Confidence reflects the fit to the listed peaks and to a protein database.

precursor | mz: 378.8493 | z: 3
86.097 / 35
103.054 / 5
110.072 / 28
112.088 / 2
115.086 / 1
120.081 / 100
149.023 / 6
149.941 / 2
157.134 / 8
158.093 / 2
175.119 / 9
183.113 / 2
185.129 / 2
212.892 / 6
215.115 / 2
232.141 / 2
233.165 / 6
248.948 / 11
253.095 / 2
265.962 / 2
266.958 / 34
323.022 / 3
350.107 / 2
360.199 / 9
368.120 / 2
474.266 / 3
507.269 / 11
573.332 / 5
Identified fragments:
y1 +R: 175.119
y2 +G: 232.141
y3 +Q: 360.199
y4 +F: 507.269
y1-NH3: 158.093
y2-NH3: 215.115
a2: 233.165
int. DH: 253.095
int. DDH: 368.120
Imm-L/I: 86.097
Imm-H: 110.072
Imm-R-NH3: 112.088
Imm-F: 120.081
Likeliest peptide: FLDDHFQGR
Posterior probability: 99%
Molecular formula: C51H71N15O15
Monoisotopic mass: 1133.5254 Da
Precursor error: +0.6 ppm
Cleavages seen: 4 of 8
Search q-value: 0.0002
Neutral mass: 1133.526 Da
Order not shown by the fragments: F1-H5

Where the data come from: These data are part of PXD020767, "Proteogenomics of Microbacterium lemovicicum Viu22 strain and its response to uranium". The sample derives from Microbacterium sp. LEw-1055. Recorded for this sample: strain: Viu22. Peptides were produced with trypsin as the protease. Note that the instrument was Q Exactive HF.